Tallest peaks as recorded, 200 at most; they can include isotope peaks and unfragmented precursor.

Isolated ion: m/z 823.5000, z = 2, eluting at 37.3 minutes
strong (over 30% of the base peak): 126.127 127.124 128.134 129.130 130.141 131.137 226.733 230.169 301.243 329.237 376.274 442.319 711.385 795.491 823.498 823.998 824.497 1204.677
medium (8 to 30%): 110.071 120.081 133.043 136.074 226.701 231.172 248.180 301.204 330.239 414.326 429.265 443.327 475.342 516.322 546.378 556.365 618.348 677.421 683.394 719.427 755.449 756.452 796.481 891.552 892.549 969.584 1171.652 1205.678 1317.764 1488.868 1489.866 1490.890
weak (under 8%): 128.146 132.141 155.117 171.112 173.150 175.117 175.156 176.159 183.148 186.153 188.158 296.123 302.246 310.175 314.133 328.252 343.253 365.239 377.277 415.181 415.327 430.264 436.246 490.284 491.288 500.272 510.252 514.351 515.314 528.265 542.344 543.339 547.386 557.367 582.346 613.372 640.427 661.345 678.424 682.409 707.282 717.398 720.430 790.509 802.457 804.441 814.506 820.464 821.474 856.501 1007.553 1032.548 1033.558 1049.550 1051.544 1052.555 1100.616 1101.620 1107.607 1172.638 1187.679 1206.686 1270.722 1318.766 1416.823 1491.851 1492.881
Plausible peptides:
#1 [TMT6plex]-VLPTDTIMAVK[TMT6plex]: 0.99
Modifications: a TMT 6/10/11-plex tag on the N-terminus and a TMT 6/10/11-plex tag on K11 | Error: -2.2 ppm | Share of listed intensity explained: 73% | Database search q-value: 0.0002
Peak identities:
- y(1), 376.274
- y(2), 475.342
- y(3), 546.378
- y(4), 677.421
- y(5), 790.509
- y(6), 891.552
- y(8), 1107.607
- y(9), 1204.677
- y(10), 1317.764
- b(1), 329.237
- b(2), 442.319
- b(4), 640.427
- b(5), 755.449
- b(6), 856.501
- b(7), 969.584
- b(8), 1100.616
- b(9), 1171.652
- b(10), 1270.722
- a(1), 301.243
- a(2), 414.326
- precursor-H2O++, 814.506
- precursor++, 823.498
- int AV, 171.112
- int PTD-H2O, 296.123
- int PTD, 314.133
- int PTDT, 415.181
- int PTDTI, 528.265
- tag ion, 230.169
- reporter ion, 126.127
- reporter ion, 127.124
- reporter ion, 128.134
- reporter ion, 129.130
- reporter ion, 130.141
- reporter ion, 131.137
- reporter ion M+1, 132.141
- tag ion M+1, 231.172
- a(1) M+1, 302.246
- b(1) M+1, 330.239
- y(1) M+1, 377.277
- a(2) M+1, 415.327
- b(2) M+1, 443.327
- y(3) M+1, 547.386
- y(4) M+1, 678.424
- b(5) M+1, 756.452
- precursor++ M+1, 823.998
- precursor++ M+2, 824.497
- y(6) M+1, 892.549
- b(8) M+1, 1101.620
- b(9) M+1, 1172.638
- y(9) M+1, 1205.678
- y(9) M+2, 1206.686
- y(10) M+1, 1318.766

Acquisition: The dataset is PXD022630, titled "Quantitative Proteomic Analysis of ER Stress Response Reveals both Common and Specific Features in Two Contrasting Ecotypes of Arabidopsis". Source organism: Arabidopsis thaliana. The sample: material: whole seedlings. The protease used was trypsin. Acquired on Q Exactive with HCD.